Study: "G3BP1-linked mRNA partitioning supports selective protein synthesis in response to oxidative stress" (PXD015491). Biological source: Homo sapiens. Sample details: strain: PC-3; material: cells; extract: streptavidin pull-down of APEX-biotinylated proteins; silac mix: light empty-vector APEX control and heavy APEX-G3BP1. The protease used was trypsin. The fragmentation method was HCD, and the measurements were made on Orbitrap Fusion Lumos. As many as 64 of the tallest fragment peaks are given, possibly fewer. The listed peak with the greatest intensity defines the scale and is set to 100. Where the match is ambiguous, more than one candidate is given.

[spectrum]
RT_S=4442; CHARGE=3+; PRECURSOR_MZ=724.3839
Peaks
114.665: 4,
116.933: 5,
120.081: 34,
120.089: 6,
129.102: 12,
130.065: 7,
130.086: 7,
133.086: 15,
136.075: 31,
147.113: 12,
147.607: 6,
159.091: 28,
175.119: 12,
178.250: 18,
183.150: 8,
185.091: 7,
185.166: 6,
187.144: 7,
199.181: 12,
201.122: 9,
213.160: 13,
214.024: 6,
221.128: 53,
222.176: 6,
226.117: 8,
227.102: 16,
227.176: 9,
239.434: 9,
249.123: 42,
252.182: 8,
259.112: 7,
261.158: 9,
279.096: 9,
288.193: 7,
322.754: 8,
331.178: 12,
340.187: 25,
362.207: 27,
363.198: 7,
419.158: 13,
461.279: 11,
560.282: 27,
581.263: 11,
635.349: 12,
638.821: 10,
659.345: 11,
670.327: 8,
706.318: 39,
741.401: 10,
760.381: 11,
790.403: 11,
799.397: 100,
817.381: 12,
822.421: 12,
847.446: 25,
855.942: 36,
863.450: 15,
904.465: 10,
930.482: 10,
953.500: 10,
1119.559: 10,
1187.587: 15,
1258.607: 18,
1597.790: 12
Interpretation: TFLVIPELAQELHVW(diox)TDK
Est. probability: 85%
Formula: C101H155N23O30 | Precursor error: -0.5 ppm | Intensity explained: 54% | Cleavages seen: 10 of 17 | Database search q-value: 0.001 | Protein: Cytosolic purine 5'-nucleotidase (NT5C2, P49902) | Residues whose order the peaks leave open: T1-F2, P6-L8, Q10-E11, H13-V14, W15-D17
Ion assignments: 120.081 immonium F, 129.102 y1-H2O, 130.086 y1-NH3, 147.113 y1, 159.091 immonium W, 185.166 LV-CO internal, 213.160 LV internal, 221.128 a2, 227.102 PE internal, 249.123 b2, 261.158 FL internal, 340.187 IPE internal, 362.207 b3, 461.279 b4, 581.263 y4, 790.403 y13-H2O 2+, 799.397 y13 2+, 817.381 y6, 855.942 y14 2+, 930.482 y7, 953.500 y16-NH3 2+, 1187.587 y9, 1258.607 y10, 1597.790 y13